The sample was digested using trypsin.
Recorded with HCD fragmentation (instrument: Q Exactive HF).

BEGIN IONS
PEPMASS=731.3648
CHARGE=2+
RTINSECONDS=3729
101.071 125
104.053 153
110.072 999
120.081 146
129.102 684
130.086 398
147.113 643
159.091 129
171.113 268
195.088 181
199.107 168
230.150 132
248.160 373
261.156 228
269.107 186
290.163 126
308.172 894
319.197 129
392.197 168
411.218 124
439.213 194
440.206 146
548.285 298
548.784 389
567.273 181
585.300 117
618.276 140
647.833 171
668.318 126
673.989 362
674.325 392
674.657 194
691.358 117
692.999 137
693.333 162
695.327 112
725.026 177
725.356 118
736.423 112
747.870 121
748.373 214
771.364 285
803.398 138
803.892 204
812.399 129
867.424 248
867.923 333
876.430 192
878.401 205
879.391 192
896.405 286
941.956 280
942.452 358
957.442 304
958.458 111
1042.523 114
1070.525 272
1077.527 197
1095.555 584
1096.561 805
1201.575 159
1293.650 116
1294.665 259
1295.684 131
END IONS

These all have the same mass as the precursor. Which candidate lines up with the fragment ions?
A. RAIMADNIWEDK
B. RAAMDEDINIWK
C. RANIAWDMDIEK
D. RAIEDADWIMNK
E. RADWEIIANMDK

D
Count of matched b and y ions: 1 for A, 1 for B, 2 for C, 10 for D and 2 for E.

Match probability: 0.99
Marked peaks:
104.053: Imm-M
129.102: y1-H2O
130.086: y1-NH3
147.113: y1
159.091: Imm-W
261.156: y2
392.197: y3
439.213: y7^2
585.300: b5
691.358: y5
771.364: b7
957.442: b8
1070.525: b9
1201.575: b10